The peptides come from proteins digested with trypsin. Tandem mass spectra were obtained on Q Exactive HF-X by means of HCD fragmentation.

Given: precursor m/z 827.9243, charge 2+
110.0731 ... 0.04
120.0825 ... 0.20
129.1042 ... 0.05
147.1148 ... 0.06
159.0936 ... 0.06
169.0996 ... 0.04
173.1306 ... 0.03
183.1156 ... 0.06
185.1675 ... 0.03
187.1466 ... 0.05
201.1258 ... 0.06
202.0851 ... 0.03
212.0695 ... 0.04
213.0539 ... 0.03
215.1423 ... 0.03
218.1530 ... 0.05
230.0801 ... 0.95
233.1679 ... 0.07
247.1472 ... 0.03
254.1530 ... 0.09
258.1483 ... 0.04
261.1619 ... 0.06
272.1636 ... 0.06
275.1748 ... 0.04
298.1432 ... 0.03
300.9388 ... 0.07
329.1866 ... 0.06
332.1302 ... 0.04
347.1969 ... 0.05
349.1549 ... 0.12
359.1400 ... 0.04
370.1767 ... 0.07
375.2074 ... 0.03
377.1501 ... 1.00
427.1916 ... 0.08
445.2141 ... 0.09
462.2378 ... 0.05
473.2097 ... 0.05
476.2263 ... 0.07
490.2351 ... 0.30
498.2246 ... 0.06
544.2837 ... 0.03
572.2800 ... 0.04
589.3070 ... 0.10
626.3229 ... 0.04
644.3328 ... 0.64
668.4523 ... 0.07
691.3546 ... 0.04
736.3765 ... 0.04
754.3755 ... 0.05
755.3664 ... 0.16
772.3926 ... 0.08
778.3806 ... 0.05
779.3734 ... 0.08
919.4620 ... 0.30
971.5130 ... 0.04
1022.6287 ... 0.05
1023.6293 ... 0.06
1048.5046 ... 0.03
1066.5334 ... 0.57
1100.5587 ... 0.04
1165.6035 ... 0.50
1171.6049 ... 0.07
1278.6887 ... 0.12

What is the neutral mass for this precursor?
Evaluating 2 × (m/z − 1.00728) gives 1653.834 Da.

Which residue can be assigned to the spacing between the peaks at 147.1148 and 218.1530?
Observed 71.0382, residue mass 71.0371, matched to alanine (A).

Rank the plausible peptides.
1) DNFIVFFQPAEEAK, 99%

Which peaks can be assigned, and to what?
* 120.0825 = imm. F
* 129.1042 = y(1)-H2O
* 147.1148 = y(1)
* 169.0996 = int(PA)
* 201.1258 = y(2)-NH3
* 202.0851 = a(2)
* 212.0695 = b(2)-H2O
* 213.0539 = b(2)-NH3
* 218.1530 = y(2)
* 230.0801 = b(2)
* 233.1679 = int(FI-CO)
* 247.1472 = int(VF)
* 261.1619 = int(FI)
* 298.1432 = int(PAE)
* 329.1866 = y(3)-H2O
* 347.1969 = y(3)
* 349.1549 = a(3)
* 359.1400 = b(3)-H2O
* 375.2074 = int(NFI)
* 377.1501 = b(3)
* 462.2378 = a(4)
* 473.2097 = b(4)-NH3
* 490.2351 = b(4)
* 498.2246 = int(PAEEA)
* 572.2800 = b(5)-NH3
* 589.3070 = b(5)
* 626.3229 = y(6)-H2O
* 644.3328 = y(6)
* 736.3765 = b(6)
* 754.3755 = y(7)-H2O
* 755.3664 = y(7)-NH3
* 772.3926 = y(7)
* 919.4620 = y(8)
* 1066.5334 = y(9)
* 1165.6035 = y(10)
* 1278.6887 = y(11)

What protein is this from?
N-acetyldiaminopimelate deacetylase (KII88_01150, A0AB35FWV2, Leuconostoc gelidum), residues 123 to 136; it is shared, with other genes numbering 2.

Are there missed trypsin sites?
Zero.

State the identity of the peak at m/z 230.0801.
The identity of the m/z 230.0801 peak is b(2): the first 2 residues (DN), charge 1+.

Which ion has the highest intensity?
At m/z 377.1501 the ion is b(3), which denotes the first 3 residues (DNF), charge 1+.